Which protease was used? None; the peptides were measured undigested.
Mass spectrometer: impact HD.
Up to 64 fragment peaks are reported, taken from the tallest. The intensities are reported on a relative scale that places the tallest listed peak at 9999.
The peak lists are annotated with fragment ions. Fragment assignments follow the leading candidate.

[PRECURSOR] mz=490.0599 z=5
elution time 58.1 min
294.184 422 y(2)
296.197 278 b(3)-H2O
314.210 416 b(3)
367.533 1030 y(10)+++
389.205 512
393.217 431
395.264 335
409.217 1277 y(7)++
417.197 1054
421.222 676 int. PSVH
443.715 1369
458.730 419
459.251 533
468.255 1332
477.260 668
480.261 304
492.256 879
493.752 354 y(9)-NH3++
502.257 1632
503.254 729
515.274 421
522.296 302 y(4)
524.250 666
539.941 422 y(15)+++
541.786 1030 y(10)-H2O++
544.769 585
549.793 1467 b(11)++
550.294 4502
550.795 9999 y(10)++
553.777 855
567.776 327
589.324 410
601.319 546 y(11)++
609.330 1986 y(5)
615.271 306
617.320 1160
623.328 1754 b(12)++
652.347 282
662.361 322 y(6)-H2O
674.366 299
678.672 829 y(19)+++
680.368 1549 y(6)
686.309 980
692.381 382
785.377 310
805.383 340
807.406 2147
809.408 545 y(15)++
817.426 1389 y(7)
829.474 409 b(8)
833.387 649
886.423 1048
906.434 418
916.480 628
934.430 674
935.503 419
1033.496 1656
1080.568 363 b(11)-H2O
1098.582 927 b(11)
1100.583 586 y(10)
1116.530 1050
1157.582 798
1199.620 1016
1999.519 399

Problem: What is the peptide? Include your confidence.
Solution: LVTVAAHHPGDFTPSVHASLDKF
Estimated confidence: very high, 99%

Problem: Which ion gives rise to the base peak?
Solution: What appears at m/z 550.795 is y(10)++, namely the last 10 residues (PSVHASLDKF), charge 2+.